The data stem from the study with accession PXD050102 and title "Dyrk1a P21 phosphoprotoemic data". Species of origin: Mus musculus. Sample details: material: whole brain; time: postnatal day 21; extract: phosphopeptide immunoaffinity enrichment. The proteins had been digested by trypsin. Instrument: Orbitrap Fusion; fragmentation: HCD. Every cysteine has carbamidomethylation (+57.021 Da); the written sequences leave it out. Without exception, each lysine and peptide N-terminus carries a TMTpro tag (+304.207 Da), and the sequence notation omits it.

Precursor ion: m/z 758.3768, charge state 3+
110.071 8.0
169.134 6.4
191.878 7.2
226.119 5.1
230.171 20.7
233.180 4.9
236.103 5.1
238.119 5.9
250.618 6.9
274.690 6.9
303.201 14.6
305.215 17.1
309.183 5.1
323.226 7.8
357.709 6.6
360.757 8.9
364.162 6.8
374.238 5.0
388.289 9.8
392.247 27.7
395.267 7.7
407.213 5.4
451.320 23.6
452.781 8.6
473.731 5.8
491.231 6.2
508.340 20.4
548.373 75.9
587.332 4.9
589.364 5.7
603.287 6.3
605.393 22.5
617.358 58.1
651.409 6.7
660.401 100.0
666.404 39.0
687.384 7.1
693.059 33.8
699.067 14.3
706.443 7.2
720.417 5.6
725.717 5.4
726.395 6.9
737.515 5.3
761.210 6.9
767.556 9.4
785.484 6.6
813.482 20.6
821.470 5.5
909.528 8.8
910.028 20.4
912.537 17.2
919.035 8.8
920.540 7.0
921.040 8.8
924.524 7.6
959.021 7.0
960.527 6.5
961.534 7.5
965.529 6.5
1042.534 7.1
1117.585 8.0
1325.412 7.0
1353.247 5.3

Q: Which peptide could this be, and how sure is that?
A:
  SPQPVCS[Phospho]PAGSDGTPK, 95%

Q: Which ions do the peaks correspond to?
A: y2 = 548.373, b3 = 617.358, b1 = 392.247, y1 = 451.320, b5 = 813.482, cleaved tag = 305.215, y4 = 706.443, b7-H3PO4 = 1042.534, y2++ = 274.690, a5 = 785.484, y7 = 965.529, a3 = 589.364, y5 = 821.470, parent-H3PO4+++ = 725.717, internal-PAG = 226.119

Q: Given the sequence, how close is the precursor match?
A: The calculated m/z equals 758.3758; accordingly, the error equals +1.3 ppm.

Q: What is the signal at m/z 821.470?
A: m/z 821.470 represents y5, namely the last 5 residues (DGTPK), charge 1+.